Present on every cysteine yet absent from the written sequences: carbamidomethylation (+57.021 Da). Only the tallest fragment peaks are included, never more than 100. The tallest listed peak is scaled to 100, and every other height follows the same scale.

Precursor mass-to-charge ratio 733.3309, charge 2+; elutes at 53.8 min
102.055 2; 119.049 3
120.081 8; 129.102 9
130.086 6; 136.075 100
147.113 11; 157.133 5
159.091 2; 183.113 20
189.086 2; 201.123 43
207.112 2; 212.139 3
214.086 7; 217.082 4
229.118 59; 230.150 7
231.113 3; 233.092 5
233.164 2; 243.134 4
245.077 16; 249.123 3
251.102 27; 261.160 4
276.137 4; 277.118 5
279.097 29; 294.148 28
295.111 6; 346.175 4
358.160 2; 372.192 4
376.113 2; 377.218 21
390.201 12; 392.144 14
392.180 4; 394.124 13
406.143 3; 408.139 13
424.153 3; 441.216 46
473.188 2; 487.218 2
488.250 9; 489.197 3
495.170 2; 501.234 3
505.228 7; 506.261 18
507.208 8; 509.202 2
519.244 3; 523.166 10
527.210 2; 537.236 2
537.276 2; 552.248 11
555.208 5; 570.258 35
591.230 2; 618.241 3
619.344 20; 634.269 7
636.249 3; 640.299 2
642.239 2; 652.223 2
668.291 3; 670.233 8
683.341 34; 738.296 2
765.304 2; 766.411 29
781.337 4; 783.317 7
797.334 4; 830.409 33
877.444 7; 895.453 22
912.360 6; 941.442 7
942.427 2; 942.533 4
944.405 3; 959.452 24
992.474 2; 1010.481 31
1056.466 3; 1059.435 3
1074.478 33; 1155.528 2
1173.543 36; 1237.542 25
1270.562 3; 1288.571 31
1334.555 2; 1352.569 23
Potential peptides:
1) IDYDEFLEFM[Oxidation]K (confidence 99%)
Mods: oxidation on M10 | Molecular formula: C68H96N12O22S | Theoretical neutral mass: 1464.6483 Da | Precursor mass error: -0.7 ppm | Explained intensity: 87% | Bonds covered: 10 of 10 | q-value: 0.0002 | Protein: Troponin C, slow skeletal and cardiac muscles (TNNC1, P63316) | Position in protein: 148-158 | Taxon: Homo sapiens | Neutral mass: 1464.647 Da | Order not fixed by the main ion series: none
Peak annotations:
102.055 Imm-E
120.081 Imm-F
129.102 y1-H2O
130.086 y1-NH3
136.075 Imm-Y
147.113 y1
201.123 a2
217.082 internal DE-CO
229.118 b2
230.150 y2-CH4SO
233.164 internal FL-CO
243.134 internal LE
245.077 internal DE
251.102 internal DY-CO
261.160 internal FL
276.137 y2-H2O
277.118 y2-NH3
279.097 internal DY
294.148 y2
295.111 internal FM[Oxidation]
372.192 internal EFL-H2O
377.218 y3-CH4SO
390.201 internal EFL
392.144 internal DEF
392.180 b3
394.124 internal DYD
406.143 internal EFM[Oxidation]-H2O
408.139 internal YDE
424.153 internal EFM[Oxidation]
441.216 y3
489.197 b4-H2O
505.228 internal DEFL
506.261 y4-CH4SO
507.208 b4
519.244 internal EFLE
523.166 internal DYDE
537.236 internal LEFM[Oxidation]
552.248 y4-H2O
555.208 internal YDEF
570.258 y4
618.241 b5-H2O
619.344 y5-CH4SO
636.249 b5
683.341 y5
765.304 b6-H2O
766.411 y6-CH4SO
783.317 b6
830.409 y6
895.453 y7-CH4SO
941.442 y7-H2O
942.427 y7-NH3
959.452 y7
1010.481 y8-CH4SO
1056.466 y8-H2O
1074.478 y8
1173.543 y9-CH4SO
1237.542 y9
1288.571 y10-CH4SO
1334.555 y10-H2O
1352.569 y10

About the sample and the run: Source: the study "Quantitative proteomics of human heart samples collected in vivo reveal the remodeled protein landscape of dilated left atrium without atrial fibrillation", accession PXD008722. Species of origin: Homo sapiens. Experimental condition: material: right atrium biopsy; clinical group: mitral valve regurgitation; fraction: 9. The digestion used trypsin. Note that the data were acquired on Q Exactive with HCD fragmentation.